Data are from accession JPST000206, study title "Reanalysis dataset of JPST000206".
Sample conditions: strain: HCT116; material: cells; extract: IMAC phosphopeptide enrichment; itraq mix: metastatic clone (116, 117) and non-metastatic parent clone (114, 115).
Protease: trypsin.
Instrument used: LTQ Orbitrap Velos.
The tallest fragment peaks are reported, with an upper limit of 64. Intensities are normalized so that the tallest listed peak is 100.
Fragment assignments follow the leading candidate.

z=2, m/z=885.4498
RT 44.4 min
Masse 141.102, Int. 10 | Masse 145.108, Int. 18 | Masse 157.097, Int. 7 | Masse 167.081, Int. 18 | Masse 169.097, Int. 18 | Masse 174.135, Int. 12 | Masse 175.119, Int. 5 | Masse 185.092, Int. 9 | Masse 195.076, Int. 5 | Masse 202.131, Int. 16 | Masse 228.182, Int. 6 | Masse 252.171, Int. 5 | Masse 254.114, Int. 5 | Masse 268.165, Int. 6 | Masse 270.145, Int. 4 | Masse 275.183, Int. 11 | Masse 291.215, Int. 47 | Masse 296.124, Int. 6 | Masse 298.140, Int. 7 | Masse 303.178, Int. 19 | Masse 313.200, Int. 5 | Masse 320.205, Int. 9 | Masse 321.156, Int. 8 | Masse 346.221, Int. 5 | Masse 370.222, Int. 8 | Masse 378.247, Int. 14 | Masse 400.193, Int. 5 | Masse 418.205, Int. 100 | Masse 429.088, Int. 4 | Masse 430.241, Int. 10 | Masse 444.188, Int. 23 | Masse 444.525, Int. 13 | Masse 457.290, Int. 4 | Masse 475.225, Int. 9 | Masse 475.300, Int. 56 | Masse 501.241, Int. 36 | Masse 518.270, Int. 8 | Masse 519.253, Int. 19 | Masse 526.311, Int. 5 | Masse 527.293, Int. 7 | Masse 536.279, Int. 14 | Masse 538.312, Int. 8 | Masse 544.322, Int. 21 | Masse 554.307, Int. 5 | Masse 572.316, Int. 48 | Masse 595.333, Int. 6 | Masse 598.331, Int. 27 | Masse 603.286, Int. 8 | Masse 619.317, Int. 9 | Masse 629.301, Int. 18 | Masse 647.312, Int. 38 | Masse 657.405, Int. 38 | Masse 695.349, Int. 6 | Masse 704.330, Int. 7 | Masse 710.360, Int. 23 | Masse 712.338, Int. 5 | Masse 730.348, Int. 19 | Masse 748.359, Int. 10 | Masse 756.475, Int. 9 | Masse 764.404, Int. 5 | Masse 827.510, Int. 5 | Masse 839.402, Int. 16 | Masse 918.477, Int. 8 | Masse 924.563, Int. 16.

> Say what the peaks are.
int PA-CO (141.10), cleaved tag (145.11), int PS-CO (157.10), int PS-H2O (167.08), int PA (169.10), a1 (174.14), int PS (185.09), b1 (202.13), int PAV (268.17), int TPA (270.15), a2 (275.18), y1 (291.22), b2 (303.18), y2 (378.25), b3-H2O (400.19), b3 (418.21), y3-H2O (457.29), y3 (475.30), b4-H2O (501.24), b4 (519.25), y4-H3PO4 (544.32), a5 (619.32), b5-H2O (629.30), b5 (647.31), y5-H3PO4 (657.41), b6-H2O (730.35), b6 (748.36), y6-H3PO4 (756.48), y7-H3PO4 (827.51), y8-H3PO4 (924.56)

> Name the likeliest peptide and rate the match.
[+144.1021]-GTDTQTPAVLS[+79.9663]PSK[+144.1021]
Confidence: 99%
Next best: none found

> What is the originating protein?
28S rRNA (cytosine(4447)-C(5))-methyltransferase (NOP2, P46087), residues 722 to 735.

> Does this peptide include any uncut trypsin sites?
Zero.

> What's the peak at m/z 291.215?
That peak, m/z 291.215, is y1: the last residue (K), charge 1+.

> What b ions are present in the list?
b1, b2, b3, b4, b5 and b6.